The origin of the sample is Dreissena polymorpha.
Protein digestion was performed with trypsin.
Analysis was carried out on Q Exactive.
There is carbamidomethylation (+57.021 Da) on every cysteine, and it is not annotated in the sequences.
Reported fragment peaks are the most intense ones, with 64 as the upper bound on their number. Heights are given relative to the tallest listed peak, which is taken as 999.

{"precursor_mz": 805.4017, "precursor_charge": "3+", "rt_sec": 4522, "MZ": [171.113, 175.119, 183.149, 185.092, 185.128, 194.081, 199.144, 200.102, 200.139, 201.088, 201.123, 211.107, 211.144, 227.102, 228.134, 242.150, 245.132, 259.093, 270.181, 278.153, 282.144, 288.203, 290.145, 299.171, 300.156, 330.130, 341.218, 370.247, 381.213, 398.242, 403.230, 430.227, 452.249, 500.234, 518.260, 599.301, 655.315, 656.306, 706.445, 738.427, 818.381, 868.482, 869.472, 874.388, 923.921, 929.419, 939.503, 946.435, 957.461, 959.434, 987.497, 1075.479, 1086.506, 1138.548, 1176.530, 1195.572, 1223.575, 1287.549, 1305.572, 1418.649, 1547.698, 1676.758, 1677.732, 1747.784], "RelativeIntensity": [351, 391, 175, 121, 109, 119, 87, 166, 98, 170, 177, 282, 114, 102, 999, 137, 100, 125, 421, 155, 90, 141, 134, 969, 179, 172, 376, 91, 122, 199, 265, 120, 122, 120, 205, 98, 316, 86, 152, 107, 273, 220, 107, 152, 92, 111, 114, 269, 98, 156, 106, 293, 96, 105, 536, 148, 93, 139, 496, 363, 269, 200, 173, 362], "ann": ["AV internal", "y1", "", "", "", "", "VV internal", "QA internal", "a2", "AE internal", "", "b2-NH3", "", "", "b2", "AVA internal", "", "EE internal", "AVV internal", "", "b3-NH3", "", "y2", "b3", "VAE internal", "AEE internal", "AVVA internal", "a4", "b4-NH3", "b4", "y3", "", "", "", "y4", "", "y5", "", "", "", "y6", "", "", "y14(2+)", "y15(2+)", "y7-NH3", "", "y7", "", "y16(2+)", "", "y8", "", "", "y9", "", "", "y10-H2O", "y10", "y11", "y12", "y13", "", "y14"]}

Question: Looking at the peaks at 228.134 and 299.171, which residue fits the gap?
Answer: Between the peaks lies a gap of 71.037, matching alanine (A), for which the residue mass is 71.037.

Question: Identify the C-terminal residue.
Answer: R (arginine).

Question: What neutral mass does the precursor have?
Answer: 2413.183 Da, which is the difference m/z − 1.00728 multiplied by 3.

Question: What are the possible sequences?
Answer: VQAVVAVAEELETEQYHDIDR 0.99